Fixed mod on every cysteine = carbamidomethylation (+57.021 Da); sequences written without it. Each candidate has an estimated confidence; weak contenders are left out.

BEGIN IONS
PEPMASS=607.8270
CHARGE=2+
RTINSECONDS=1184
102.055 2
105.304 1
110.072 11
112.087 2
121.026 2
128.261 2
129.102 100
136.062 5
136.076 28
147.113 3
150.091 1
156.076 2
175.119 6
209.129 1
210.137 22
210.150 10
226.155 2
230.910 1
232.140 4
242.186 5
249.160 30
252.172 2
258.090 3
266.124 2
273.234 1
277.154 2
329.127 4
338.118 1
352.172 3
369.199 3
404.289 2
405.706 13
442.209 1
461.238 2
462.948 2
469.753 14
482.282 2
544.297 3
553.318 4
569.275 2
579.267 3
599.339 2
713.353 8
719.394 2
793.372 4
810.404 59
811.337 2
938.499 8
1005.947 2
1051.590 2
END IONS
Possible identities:
- YIKPCALHGR (99%)
PTMs: only the fixed ones | Mass error: +0.4 ppm | Share of listed intensity explained: 56% | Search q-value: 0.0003 | Protein match: Uncharacterized protein (BOX15_Mlig028719g1, A0A267GZH4) | Location: 39-48 | Taxon: Macrostomum lignano
Peaks accounted for: 110.072 [H immonium] | 112.087 [R-NH3 immonium] | 136.076 [Y immonium] | 175.119 [y1] | 226.155 [int. KP] | 232.140 [y2] | 242.186 [int. IK] | 249.160 [a2] | 258.090 [int. PC] | 277.154 [b2] | 329.127 [int. PCA] | 352.172 [y3-NH3] | 369.199 [y3] | 405.706 [y7++] | 442.209 [int. PCAL] | 461.238 [y8-NH3++] | 469.753 [y8++] | 482.282 [y4] | 553.318 [y5] | 579.267 [int. PCALH] | 713.353 [y6] | 793.372 [y7-NH3] | 810.404 [y7] | 938.499 [y8] | 1051.590 [y9]

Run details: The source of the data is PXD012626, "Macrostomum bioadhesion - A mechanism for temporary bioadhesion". The sample is from Macrostomum lignano. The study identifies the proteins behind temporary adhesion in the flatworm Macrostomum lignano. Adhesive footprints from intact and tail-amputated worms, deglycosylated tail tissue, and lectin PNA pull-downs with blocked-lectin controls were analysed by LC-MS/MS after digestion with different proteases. Sample conditions: strain: DV1. Proteins were digested with trypsin. The spectra come from Q Exactive, and fragmentation was by HCD.